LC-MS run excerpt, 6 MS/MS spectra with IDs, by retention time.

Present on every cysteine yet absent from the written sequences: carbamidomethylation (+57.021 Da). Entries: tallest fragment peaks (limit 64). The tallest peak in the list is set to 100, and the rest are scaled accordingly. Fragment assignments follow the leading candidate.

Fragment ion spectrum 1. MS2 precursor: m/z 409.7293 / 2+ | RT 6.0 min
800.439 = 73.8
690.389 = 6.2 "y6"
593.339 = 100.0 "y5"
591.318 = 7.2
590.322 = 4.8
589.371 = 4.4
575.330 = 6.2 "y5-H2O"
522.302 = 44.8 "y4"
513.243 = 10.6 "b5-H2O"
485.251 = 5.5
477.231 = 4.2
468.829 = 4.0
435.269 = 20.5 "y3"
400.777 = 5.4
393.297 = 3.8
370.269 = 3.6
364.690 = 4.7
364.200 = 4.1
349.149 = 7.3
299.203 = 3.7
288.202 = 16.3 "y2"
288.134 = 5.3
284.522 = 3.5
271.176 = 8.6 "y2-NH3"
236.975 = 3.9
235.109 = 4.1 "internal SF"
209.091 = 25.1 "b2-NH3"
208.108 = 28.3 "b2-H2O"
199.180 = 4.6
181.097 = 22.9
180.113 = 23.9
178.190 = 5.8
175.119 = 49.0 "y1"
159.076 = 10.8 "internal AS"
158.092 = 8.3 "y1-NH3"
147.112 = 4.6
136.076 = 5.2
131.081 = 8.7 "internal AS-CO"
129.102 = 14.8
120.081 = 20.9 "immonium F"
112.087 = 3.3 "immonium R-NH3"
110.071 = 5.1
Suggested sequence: QPASFIR, probability 99%
Mods: none
Calculated monoisotopic mass: 817.4446 Da
Backbone bonds with an ion: 6 of 6

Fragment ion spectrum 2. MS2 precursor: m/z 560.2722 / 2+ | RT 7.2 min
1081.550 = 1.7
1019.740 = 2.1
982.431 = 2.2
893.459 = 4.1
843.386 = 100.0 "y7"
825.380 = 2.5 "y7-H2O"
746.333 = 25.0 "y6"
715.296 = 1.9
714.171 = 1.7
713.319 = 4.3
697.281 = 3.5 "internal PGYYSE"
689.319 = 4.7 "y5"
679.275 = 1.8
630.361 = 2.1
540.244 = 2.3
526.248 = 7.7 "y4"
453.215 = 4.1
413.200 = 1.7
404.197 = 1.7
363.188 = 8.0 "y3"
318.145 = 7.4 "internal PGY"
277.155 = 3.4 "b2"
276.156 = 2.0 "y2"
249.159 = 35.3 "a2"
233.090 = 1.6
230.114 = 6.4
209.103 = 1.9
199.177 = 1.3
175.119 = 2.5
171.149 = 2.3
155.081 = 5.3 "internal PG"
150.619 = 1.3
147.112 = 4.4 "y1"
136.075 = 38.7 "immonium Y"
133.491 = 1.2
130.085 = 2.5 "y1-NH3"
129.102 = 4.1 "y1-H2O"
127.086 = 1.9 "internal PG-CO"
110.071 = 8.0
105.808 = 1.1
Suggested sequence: YLPGYYSEK, probability 99%
Mods: none
Calculated monoisotopic mass: 1118.5284 Da
Backbone bonds with an ion: 7 of 8

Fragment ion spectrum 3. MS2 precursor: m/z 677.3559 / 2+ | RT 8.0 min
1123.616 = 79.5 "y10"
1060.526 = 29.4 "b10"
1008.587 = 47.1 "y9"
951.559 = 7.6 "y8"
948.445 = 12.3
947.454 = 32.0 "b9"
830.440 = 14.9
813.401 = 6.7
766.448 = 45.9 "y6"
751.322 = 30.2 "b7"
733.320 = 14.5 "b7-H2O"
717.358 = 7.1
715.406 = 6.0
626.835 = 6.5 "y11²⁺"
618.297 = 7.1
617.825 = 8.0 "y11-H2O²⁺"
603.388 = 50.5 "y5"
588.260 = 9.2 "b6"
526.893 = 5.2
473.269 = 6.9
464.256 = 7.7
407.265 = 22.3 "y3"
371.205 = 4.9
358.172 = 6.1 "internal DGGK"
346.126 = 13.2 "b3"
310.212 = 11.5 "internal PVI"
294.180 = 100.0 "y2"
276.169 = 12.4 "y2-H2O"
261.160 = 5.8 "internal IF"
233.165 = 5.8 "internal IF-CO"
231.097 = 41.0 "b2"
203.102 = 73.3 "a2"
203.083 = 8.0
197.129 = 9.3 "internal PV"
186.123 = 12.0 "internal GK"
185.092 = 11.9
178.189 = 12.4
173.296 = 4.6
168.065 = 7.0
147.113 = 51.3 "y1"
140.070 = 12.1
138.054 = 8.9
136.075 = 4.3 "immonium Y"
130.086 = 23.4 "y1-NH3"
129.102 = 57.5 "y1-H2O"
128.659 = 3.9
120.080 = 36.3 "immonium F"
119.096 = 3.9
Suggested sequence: TEDGGKYPVIFK, probability 99%
Mods: none
Calculated monoisotopic mass: 1352.6976 Da
Backbone bonds with an ion: 9 of 11

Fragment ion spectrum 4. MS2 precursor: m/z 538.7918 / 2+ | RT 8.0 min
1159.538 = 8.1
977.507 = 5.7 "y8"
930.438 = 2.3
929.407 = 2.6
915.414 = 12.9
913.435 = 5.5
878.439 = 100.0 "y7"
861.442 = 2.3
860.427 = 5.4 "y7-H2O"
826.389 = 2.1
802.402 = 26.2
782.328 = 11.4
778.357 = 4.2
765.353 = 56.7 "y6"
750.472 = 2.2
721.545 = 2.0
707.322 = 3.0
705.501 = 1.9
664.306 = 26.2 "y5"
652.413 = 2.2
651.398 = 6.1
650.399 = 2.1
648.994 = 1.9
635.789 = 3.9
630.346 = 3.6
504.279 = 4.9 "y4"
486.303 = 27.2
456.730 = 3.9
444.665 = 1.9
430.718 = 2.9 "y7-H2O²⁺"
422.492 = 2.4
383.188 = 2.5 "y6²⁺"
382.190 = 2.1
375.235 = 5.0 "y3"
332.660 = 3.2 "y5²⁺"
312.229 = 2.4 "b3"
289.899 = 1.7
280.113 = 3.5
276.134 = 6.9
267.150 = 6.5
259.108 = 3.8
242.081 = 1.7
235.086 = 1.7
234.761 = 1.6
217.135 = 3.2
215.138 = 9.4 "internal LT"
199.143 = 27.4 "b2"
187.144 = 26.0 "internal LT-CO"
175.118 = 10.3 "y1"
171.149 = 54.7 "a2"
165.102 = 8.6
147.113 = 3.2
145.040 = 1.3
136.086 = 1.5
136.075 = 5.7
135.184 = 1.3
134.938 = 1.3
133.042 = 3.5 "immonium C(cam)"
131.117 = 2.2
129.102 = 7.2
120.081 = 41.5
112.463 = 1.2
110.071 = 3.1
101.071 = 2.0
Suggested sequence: VVLTCELSR, probability 99%
Mods: only the fixed ones
Calculated monoisotopic mass: 1075.5696 Da
Backbone bonds with an ion: 7 of 8

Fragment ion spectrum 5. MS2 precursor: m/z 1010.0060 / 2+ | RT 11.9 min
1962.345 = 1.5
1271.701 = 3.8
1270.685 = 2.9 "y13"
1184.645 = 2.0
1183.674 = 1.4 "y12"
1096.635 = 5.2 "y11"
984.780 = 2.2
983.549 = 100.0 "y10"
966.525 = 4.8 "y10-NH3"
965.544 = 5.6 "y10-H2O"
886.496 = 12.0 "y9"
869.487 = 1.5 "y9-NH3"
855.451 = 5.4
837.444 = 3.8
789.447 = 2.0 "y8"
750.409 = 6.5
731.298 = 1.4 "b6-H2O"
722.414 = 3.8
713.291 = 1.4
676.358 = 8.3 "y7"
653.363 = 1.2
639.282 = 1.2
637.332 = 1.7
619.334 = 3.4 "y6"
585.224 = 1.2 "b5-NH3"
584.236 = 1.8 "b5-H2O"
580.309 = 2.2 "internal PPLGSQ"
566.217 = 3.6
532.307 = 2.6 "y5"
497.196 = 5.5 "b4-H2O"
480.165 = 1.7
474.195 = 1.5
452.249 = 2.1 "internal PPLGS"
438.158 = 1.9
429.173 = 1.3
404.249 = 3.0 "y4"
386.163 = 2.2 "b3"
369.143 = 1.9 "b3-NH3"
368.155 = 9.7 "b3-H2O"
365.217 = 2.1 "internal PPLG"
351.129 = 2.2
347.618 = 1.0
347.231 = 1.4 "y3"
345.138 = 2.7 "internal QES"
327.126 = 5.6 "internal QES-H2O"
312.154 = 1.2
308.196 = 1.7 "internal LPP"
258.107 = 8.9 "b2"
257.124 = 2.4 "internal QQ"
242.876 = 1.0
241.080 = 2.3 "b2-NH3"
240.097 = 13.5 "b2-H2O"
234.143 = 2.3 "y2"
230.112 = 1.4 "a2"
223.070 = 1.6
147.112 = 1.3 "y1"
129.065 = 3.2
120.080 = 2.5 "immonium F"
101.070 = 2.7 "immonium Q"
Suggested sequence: EQQESFSSLPPLGSQGLSK, probability 99%
Mods: none
Calculated monoisotopic mass: 2017.9956 Da
Backbone bonds with an ion: 15 of 18

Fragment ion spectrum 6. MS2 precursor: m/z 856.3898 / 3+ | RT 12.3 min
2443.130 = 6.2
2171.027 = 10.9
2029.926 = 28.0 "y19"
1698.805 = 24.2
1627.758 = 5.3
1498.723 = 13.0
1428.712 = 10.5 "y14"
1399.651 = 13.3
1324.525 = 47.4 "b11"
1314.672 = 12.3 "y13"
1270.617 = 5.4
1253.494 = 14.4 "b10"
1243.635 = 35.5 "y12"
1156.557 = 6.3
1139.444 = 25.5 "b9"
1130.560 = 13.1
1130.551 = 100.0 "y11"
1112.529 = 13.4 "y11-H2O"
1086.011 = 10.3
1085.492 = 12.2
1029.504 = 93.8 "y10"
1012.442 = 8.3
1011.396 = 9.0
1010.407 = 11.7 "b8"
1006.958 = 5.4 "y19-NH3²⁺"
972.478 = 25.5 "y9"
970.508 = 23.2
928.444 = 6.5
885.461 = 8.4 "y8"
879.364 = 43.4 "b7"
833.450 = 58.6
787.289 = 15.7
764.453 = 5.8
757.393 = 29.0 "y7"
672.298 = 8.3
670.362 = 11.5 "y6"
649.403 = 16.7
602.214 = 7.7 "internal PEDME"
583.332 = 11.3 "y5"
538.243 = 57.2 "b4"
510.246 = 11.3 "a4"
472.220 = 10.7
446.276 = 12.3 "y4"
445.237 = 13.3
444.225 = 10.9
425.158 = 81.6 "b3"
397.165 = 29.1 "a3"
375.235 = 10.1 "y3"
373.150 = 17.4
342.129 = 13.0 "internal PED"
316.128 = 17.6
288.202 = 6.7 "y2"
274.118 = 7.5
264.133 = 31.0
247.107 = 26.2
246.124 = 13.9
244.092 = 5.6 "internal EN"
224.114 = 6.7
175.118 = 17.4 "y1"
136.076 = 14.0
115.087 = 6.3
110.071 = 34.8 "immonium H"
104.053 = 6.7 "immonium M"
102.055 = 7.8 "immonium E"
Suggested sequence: (ac)-MNHLPEDMENALTGSQSSHASLR, probability 99%
Mods: acetylation on the N-terminus
Calculated monoisotopic mass: 2566.1540 Da
Backbone bonds with an ion: 18 of 22

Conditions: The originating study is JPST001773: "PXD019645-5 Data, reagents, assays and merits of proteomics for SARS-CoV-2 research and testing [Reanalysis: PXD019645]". Deep-scale proteomes of cell line models used in SARS-CoV-2 research (Calu-3, Caco-2, ACE2-transfected A549, Vero E6) and proteome changes upon viral infection of Vero E6 cells, reanalysed here. The protease here was trypsin. Instrument of acquisition: Orbitrap Fusion Lumos.